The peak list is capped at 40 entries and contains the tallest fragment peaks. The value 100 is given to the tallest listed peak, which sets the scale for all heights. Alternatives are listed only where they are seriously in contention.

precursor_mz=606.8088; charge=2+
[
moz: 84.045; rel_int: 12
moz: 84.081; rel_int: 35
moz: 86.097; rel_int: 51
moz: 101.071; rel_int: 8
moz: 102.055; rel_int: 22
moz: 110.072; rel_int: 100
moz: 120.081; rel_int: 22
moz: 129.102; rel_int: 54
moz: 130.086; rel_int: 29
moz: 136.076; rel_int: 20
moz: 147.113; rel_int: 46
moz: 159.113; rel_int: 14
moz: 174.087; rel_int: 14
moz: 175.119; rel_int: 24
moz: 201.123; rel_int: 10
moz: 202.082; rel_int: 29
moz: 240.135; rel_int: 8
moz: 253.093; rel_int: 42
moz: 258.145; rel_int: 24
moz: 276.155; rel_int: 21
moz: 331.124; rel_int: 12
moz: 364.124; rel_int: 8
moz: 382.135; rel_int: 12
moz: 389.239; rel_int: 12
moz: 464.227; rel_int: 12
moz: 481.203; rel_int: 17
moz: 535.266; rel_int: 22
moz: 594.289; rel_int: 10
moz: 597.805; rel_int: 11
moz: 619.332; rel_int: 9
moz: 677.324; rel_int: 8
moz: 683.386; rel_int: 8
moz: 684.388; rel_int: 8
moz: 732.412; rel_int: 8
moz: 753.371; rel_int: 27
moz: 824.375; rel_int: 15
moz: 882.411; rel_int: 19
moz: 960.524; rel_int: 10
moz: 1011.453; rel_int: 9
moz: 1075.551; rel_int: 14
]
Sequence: HDEVLTELEK (99%)
Molecular formula: C52H85N13O20; Matched intensity: 68%; Bond coverage: 8 of 9; Protein match: FERM, ARHGEF and pleckstrin domain-containing protein 2 (Farp2, Q91VS8); Protein's organism: Mus musculus; Measured neutral mass: 1211.603 Da; Residues the ladder does not order: T6-E7
Assigned peaks: {"84.045": "imm. E-18", "84.081": "imm. K-17", "86.097": "imm. L/I", "102.055": "imm. E", "110.072": "imm. H", "129.102": "y1-18", "130.086": "y1-17", "147.113": "y1", "253.093": "b2", "258.145": "y2-18", "276.155": "y2", "364.124": "b3-18", "382.135": "b3", "389.239": "y3", "481.203": "b4", "594.289": "b5", "597.805": "precursor-18(2+)", "619.332": "y5", "677.324": "b6-18", "732.412": "y6", "824.375": "b7", "960.524": "y8", "1075.551": "y9"}
Likely co-fragmented peptide: NSEEFAAAMSR, charge 2, m/z 606.77; its peaks: y1 175.119, b2 202.082, b3 331.124, y4 464.227, y5 535.266, y7 753.371, y8 882.411, y9 1011.453

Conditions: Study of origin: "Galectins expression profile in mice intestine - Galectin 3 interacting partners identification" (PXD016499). The sample was sourced from Mus musculus. The sample: strain: C57BL/6; material: jejunum enterocytes. Proteins were subjected to digestion with trypsin. Method used for fragmentation: HCD.